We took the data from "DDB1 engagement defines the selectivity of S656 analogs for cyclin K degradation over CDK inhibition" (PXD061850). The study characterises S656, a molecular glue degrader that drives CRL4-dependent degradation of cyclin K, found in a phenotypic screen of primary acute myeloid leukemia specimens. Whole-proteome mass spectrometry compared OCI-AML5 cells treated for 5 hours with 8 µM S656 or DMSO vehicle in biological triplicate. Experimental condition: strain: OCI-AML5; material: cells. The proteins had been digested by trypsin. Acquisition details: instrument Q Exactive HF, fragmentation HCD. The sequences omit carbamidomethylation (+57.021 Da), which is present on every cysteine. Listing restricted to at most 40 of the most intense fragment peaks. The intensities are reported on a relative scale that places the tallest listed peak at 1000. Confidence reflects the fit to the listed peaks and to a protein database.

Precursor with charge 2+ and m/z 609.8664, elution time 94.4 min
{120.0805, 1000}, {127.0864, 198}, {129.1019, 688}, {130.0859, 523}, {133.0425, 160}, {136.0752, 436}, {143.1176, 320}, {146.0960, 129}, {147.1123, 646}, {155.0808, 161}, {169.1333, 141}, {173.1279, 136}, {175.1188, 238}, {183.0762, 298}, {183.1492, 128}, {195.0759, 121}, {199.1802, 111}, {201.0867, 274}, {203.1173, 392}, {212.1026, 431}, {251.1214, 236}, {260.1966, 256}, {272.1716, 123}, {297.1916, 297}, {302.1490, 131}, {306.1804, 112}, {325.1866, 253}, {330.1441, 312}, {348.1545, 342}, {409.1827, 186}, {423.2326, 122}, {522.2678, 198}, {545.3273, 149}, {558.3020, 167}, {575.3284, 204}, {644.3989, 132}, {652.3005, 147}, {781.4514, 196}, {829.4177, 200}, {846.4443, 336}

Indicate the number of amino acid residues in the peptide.
A total of 11 residues.

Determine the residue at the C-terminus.
Lysine [K].

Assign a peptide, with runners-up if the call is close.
{"[Delta:H(2)C(2)]-QGLLHVGDIIK": 0.85}

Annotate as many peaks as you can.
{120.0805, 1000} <?>, {127.0864, 198} <a1>, {129.1019, 688} <y1-H2O>, {130.0859, 523} <y1-NH3>, {133.0425, 160} <?>, {136.0752, 436} <?>, {143.1176, 320} <?>, {146.0960, 129} <?>, {147.1123, 646} <y1>, {155.0808, 161} <b1>, {169.1333, 141} <?>, {173.1279, 136} <?>, {175.1188, 238} <?>, {183.0762, 298} <?>, {183.1492, 128} <?>, {195.0759, 121} <b2-NH3>, {199.1802, 111} <?>, {201.0867, 274} <?>, {203.1173, 392} <?>, {212.1026, 431} <b2>, {251.1214, 236} <?>, {260.1966, 256} <y2>, {272.1716, 123} <?>, {297.1916, 297} <a3>, {302.1490, 131} <?>, {306.1804, 112} <?>, {325.1866, 253} <b3>, {330.1441, 312} <?>, {348.1545, 342} <?>, {409.1827, 186} <int HVGD>, {423.2326, 122} <?>, {522.2678, 198} <?>, {545.3273, 149} <y5>, {558.3020, 167} <b5-NH3>, {575.3284, 204} <b5>, {644.3989, 132} <y6>, {652.3005, 147} <?>, {781.4514, 196} <y7>, {829.4177, 200} <b8-NH3>, {846.4443, 336} <b8>

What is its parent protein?
Protein PALS2 (PALS2, Q9NZW5), residues 166 to 176 (not unique: other genes encoding it, 1).

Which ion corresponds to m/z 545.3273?
The signal at m/z 545.3273 corresponds to y5, namely the last 5 residues (GDIIK), charge 1+.

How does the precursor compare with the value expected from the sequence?
theoretical_mz=609.8639; error=+4.1 ppm.